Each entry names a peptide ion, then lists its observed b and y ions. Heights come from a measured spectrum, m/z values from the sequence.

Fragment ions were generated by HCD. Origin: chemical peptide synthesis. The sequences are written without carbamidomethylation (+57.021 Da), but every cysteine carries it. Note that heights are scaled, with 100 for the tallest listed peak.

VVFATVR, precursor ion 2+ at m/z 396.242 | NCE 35
[
(175.119 19) (y(1))
(199.144 15) (b(2))
(274.187 3) (y(2))
(297.174 1) (y(5)^2)
(346.213 1) (b(3))
(375.235 11) (y(3))
(446.272 26) (y(4))
(593.341 100) (y(5))
(692.409 13) (y(6))
]

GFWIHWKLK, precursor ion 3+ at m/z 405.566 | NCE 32
[
(147.113 62) (y(1))
(205.097 25) (b(2))
(260.197 43) (y(2))
(356.219 86) (y(5)^2)
(388.292 43) (y(3))
(412.761 32) (y(6)^2)
(505.800 29) (y(7)^2)
(574.371 75) (y(4))
(711.430 100) (y(5))
(824.514 23) (y(6))
]

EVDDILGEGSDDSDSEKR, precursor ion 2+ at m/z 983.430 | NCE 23
[
(175.119 30) (y(1))
(303.214 16) (y(2))
(459.172 30) (b(4))
(519.289 42) (y(4))
(572.256 53) (b(5))
(685.340 41) (b(6))
(697.805 16) (y(13)^2)
(721.348 57) (y(6))
(754.347 60) (y(14)^2)
(811.861 62) (y(15)^2)
(836.374 53) (y(7))
(869.374 33) (y(16)^2)
(871.404 49) (b(8))
(951.401 14) (y(8))
(1095.455 85) (y(10))
(1130.485 11) (b(11))
(1224.497 31) (y(11))
(1245.512 16) (b(12))
(1281.519 100) (y(12))
(1394.603 67) (y(13))
]

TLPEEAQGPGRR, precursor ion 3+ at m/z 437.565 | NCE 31
[
(175.119 4) (y(1))
(215.139 7) (b(2))
(271.662 1) (y(5)^2)
(371.209 6) (y(7)^2)
(435.731 17) (y(8)^2)
(485.294 1) (y(4))
(500.252 21) (y(9)^2)
(542.316 1) (y(5))
(548.778 100) (y(10)^2)
(605.320 1) (y(11)^2)
]

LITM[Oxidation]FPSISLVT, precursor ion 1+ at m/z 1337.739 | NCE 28
[
(328.223 2) (b(3))
(475.258 14) (b(4))
(622.327 57) (b(5))
(716.419 100) (y(7))
(719.380 12) (b(6))
(806.412 21) (b(7))
(863.487 29) (y(8))
(919.496 58) (b(8))
(1006.528 25) (b(9))
(1010.523 4) (y(9))
(1111.570 7) (y(10))
(1119.612 23) (b(10))
(1218.680 40) (b(11))
]

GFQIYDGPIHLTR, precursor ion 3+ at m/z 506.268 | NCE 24
[
(175.119 2) (y(1))
(205.097 24) (b(2))
(263.658 3) (y(4)^2)
(276.167 4) (y(2))
(320.200 1) (y(5)^2)
(333.156 31) (b(3))
(368.727 4) (y(6)^2)
(389.251 7) (y(3))
(397.238 51) (y(7)^2)
(446.240 6) (b(4))
(454.751 32) (y(8)^2)
(526.310 11) (y(4))
(536.283 100) (y(9)^2)
(592.825 76) (y(10)^2)
(609.303 1) (b(5))
(639.394 2) (y(5))
(656.854 24) (y(11)^2)
(724.330 1) (b(6))
(736.446 4) (y(6))
(781.352 1) (b(7))
(793.468 11) (y(7))
(908.495 11) (y(8))
(1071.558 7) (y(9))
]

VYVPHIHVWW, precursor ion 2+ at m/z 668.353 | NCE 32
[
(205.097 49) (y(1))
(263.139 100) (b(2))
(391.176 19) (y(2))
(487.753 11) (y(7)^2)
(627.304 9) (y(4))
(709.403 8) (b(6))
(846.462 19) (b(7))
(945.531 21) (b(8))
(974.500 62) (y(7))
(1073.568 11) (y(8))
]

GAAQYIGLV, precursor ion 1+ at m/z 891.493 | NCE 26
[
(200.103 25) (b(3))
(328.162 34) (b(4))
(401.276 9) (y(4))
(491.225 92) (b(5))
(564.339 18) (y(5))
(604.309 100) (b(6))
(661.330 52) (b(7))
(774.414 85) (b(8))
]

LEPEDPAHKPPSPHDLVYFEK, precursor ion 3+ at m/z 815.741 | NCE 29
[
(147.113 23) (y(1))
(243.134 39) (b(2))
(423.224 15) (y(3))
(574.293 18) (y(9)^2)
(586.287 24) (y(4))
(714.862 76) (y(12)^2)
(778.909 16) (y(13)^2)
(824.392 7) (b(15)^2)
(847.438 9) (y(14)^2)
(882.957 8) (y(15)^2)
(913.467 19) (y(7))
(931.483 74) (y(16)^2)
(988.997 24) (y(17)^2)
(1102.045 100) (y(19)^2)
(1147.578 27) (y(9))
(1211.605 7) (b(11))
(1428.716 75) (y(12))
]